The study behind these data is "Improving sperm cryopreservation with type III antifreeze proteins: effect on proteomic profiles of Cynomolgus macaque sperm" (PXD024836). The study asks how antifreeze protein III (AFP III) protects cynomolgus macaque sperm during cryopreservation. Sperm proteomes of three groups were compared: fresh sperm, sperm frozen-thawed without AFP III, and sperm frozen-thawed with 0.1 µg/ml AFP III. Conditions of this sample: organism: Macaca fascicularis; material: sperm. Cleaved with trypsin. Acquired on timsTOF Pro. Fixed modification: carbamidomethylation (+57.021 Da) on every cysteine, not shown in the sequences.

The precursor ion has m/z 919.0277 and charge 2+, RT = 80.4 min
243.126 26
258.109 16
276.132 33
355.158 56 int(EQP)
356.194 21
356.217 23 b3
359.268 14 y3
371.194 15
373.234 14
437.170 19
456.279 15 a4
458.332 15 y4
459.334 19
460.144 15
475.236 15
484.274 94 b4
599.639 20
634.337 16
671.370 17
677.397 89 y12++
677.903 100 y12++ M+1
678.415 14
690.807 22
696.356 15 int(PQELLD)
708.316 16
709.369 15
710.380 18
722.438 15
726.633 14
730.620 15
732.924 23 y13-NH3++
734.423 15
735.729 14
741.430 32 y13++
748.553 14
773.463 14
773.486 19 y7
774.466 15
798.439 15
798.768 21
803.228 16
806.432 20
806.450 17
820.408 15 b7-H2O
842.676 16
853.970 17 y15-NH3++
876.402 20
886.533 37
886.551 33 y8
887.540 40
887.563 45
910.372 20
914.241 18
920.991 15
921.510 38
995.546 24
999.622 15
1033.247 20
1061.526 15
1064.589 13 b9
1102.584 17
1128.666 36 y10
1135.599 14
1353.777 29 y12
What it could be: {"ILEQPQELLDSIVLVK": 0.90}
Error: -10.9 ppm
Explained intensity: 42%
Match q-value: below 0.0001